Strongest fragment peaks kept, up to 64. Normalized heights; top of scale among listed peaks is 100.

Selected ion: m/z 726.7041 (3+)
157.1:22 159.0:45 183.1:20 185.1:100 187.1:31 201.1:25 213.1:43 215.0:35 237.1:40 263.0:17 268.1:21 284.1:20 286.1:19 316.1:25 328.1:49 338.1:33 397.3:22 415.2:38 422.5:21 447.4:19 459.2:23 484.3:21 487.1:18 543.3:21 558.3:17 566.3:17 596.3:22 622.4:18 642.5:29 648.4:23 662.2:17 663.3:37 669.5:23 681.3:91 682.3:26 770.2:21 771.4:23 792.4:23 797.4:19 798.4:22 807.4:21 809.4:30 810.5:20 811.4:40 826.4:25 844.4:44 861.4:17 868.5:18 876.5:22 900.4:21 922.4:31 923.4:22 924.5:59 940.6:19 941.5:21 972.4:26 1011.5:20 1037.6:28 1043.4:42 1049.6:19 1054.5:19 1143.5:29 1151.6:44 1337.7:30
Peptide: DPDMVK(+8)DIINEEEVQFLK(+8) - high
Mods: a heavy SILAC label on K6 and a heavy SILAC label on K18
Mass error: +0.4 ppm
Backbone bonds with an ion: 13 of 17
Source protein: Alanine--tRNA ligase, cytoplasmic (AARS1, P49588)
Location: 367-384
Fragment assignments:
y2: 268.1
y3: 415.2
y4: 543.3
y5: 642.5
y6: 771.4
y7: 900.4
y9: 1143.5
y13(2+): 811.4
b2: 213.1
b3: 328.1
b4: 459.2
b5: 558.3
b7: 809.4
b8: 922.4
y3-18: 397.3
y8-18: 1011.5
b7-17: 792.4
b10-18(2+): 566.3
a2: 185.1
b7 isotope: 810.5
b8 isotope: 923.4

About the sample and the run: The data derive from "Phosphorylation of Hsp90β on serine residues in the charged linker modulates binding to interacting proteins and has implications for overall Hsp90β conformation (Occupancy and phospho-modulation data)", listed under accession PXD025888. The sample material stems from Homo sapiens. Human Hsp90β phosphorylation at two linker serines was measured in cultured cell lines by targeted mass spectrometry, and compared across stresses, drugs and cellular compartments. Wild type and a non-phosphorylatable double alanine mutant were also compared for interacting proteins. Spectrometer: Orbitrap Fusion. Fragment masses are of low resolution, good to about 0.5 m/z.